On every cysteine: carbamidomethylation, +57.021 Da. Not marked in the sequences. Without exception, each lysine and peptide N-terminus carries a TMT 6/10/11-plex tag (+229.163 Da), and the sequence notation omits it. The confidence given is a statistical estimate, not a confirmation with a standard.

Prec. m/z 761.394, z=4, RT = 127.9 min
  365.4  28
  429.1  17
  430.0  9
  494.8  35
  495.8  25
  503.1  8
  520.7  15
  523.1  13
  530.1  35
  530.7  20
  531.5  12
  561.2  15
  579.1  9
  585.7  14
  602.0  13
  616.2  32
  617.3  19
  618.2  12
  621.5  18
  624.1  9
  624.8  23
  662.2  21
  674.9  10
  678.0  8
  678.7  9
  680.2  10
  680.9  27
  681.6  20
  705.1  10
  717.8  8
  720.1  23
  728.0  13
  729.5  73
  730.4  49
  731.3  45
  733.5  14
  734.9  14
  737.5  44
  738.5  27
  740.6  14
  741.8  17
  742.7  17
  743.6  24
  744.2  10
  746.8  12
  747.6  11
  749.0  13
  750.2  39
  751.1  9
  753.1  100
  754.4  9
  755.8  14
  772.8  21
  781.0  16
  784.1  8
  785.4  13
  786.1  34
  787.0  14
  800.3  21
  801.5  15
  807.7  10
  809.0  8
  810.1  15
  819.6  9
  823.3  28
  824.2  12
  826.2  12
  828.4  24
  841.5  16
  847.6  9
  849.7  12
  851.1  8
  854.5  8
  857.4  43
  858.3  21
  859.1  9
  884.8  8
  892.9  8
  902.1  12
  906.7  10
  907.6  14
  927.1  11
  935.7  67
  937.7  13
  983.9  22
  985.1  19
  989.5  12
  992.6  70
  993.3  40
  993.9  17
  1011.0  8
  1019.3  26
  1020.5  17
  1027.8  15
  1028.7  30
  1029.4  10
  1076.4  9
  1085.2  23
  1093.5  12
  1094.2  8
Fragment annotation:
m/z 729.5: b5 or y18+++
m/z 992.6: y16++
m/z 737.5: b12++
m/z 857.4: b6
m/z 616.2: b4
m/z 858.3: b6 M+1
m/z 781.0: b13++
m/z 561.2: y3
m/z 785.4: y12++
m/z 849.7: y13++
m/z 1093.5: y18++
m/z 503.1: b3
Interpretation: DSALIQMADGNQSQLAMNHLNGQK
Conf.: 99%
Modifications: only the fixed ones; Theoretical neutral mass: 3041.5428 Da; Intensity explained: 18%; Residues the ladder does not order: D1-A3, I5-Q6, M7-A8, D9-N11, Q14-N21, G22-K24

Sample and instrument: Species listed for the study: Homo sapiens and Mus musculus. Conditions of this sample: material: hippocampus; tmt channels: Ubqln2 knockout and wild type littermates mixed; method: TMT10-plex SPS-MS3, Orbitrap Fusion; fraction: 7. Proteolytic enzyme: trypsin. Fragmentation | CID. Fragments were measured at unit resolution, so match them within 0.5 m/z.